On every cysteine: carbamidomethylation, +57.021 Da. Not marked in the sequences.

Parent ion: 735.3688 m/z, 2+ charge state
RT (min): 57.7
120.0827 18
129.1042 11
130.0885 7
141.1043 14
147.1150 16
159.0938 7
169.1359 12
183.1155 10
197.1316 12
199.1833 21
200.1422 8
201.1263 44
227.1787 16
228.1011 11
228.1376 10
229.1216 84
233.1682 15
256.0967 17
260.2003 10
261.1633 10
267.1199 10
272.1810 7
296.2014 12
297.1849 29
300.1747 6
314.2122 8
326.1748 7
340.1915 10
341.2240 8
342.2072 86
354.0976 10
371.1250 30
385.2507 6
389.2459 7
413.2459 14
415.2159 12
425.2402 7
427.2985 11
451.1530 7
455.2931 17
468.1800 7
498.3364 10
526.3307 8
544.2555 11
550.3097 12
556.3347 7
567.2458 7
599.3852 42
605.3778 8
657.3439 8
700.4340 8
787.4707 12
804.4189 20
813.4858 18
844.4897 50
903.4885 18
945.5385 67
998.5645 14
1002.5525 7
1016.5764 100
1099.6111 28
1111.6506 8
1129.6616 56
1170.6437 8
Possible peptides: {"[+26.0157]-DNDPVVFLEHMK": 0.55}
Annotated peaks:
Imm-F	120.0827
y1-H2O	129.1042
y1-NH3	130.0885
y1	147.1150
a2	228.1011
b2	256.0967
internal PVV	296.2014
b3-NH3	354.0976
b3	371.1250
y3	415.2159
b4-NH3	451.1530
b4	468.1800
y9++	550.3097
b5	567.2458
y5	657.3439
y6	804.4189
y7	903.4885
y8	1002.5525
y9	1099.6111

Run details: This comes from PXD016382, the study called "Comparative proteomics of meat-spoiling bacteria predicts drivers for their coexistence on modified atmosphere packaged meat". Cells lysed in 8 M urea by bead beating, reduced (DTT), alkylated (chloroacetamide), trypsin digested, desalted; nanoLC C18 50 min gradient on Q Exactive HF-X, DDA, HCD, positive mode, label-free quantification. Recorded for this sample: material: bacterial cells; medium: meat simulation medium; time: exponential growth phase. Digested with trypsin. Fragmentation by HCD; spectra measured on Q Exactive HF-X.